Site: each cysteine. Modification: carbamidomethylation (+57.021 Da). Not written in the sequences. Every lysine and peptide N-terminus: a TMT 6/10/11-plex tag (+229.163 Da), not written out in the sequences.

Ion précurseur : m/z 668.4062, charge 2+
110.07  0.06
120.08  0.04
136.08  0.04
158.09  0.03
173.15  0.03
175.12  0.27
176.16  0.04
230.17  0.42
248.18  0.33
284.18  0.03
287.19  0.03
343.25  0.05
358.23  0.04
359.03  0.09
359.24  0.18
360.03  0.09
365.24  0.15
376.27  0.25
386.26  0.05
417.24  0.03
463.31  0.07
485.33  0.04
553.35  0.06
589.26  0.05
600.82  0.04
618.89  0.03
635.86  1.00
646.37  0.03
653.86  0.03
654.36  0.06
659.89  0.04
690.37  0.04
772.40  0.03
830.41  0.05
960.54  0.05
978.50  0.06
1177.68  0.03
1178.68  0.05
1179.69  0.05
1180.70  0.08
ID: GVVFVNDK, probability 30% / other, probability 70%
Matched peaks:
whole tag 230.17
y1+ 376.27
b2+ 386.26
b7+ 960.54
precursor-NH3++ 659.89
imm(F) 120.08
b3+ 485.33
b1+ 287.19

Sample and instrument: Derived from Oceanidesulfovibrio marinus. Experimental condition: run type: fraction series; strain: CS1; material: cells. Proteins were digested with trypsin. Acquired on Q Exactive Plus with HCD.